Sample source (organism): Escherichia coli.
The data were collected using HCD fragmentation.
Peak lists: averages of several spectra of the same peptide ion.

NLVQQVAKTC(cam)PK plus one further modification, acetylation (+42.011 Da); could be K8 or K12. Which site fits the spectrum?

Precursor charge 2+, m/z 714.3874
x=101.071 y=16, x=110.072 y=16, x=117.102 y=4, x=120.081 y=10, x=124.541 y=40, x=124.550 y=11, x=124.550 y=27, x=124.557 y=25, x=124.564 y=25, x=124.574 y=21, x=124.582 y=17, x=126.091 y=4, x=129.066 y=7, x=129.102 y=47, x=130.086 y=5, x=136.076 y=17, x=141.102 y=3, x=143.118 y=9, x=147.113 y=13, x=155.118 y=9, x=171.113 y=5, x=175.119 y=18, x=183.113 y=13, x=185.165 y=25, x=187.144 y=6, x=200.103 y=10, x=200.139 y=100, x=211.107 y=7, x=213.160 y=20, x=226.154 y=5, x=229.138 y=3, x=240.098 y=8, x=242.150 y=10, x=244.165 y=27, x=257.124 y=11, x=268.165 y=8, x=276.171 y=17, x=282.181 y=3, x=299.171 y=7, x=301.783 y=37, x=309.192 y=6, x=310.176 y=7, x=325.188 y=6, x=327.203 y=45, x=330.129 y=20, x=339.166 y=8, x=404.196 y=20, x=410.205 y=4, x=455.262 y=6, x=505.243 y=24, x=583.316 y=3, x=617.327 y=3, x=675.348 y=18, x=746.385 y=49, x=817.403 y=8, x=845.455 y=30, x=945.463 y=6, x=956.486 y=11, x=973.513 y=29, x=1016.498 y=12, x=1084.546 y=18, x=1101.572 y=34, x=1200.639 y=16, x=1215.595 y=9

Looking at y2 at 244.165, y3 at 404.196 and y4 at 505.243, the match is with K8, not with K12. The modification is on K8: NLVQQVAK(ac)TC(cam)PK.

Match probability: 0.99
Peaks accounted for: Imm-Q 101.071; Imm-K(ac)-NH3 126.091; y1-H2O 129.102; y1-NH3 130.086; Imm-K(ac) 143.118; y1 147.113; int(VA) 171.113; int(LV-CO) 185.165; a2 200.139; b2-NH3 211.107; int(LV) 213.160; y2-H2O 226.154; int(AK(ac)) 242.150; y2 244.165; int(QQ) 257.124; int(QVA) 299.171; b3-H2O 309.192; b3-NH3 310.176; b3 327.203; y3 404.196; b4 455.262; y4 505.243; b5 583.316; y5 675.348; y6 746.385; y7 845.455; y8-NH3 956.486; y8 973.513; y9-NH3 1084.546; y9 1101.572; y10 1200.639